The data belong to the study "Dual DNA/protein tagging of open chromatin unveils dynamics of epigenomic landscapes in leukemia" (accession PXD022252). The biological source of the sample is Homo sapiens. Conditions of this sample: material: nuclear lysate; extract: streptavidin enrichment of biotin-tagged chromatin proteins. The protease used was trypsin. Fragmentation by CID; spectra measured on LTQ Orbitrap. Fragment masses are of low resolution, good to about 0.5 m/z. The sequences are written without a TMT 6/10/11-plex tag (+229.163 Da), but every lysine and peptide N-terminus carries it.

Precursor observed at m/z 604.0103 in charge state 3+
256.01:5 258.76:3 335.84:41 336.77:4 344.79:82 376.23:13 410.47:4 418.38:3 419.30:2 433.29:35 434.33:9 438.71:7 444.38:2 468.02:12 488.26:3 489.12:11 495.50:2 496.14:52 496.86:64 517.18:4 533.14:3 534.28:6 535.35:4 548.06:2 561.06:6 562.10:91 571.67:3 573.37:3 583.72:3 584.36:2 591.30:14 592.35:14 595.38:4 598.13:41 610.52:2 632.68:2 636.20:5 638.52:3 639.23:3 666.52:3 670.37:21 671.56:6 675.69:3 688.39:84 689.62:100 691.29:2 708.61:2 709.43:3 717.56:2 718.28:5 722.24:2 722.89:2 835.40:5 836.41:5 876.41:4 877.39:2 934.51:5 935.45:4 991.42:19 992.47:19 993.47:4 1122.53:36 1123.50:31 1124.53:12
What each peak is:
| m/z | ion |
|---|---|
| 376.23 | y1 +K |
| 433.29 | y2 +G |
| 534.28 | y3 +T |
| 591.30 | y4 +G |
| 688.39 | y5 +P |
| 344.79 | y5(2+) |
| 876.41 | y7 +GM |
| 438.71 | y7(2+) |
| 488.26 | y8(2+) +V |
| 722.24 | b4 |
| 835.40 | b5 +I |
| 934.51 | b6 +V |
| 468.02 | b6(2+) |
| 991.42 | b7 +G |
| 496.14 | b7(2+) |
| 1122.53 | b8 +M |
| 562.10 | b8(2+) |
| 689.62 | b11(2+) +PGT |
| 573.37 | y4-H2O |
| 670.37 | y5-H2O |
| 598.13 | prec-H2O(3+) |
| 434.33 | y2 isotope |
| 671.56 | y5-H2O isotope |
| 877.39 | y7 isotope |
| 935.45 | b6 isotope |
| 1123.50 | b8 isotope |
Leading candidate: DYTLIVGMPGTGK - confident
Mods: only the fixed ones
Calculated mass: 1809.0112 Da
Precursor error: -1.2 ppm
Bonds covered: 9 of 12
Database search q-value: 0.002
Protein match: DNA replication ATP-dependent helicase/nuclease DNA2 (DNA2, P51530)
Location: 642-654
Species: Homo sapiens
Precursor neutral mass: 1809.009 Da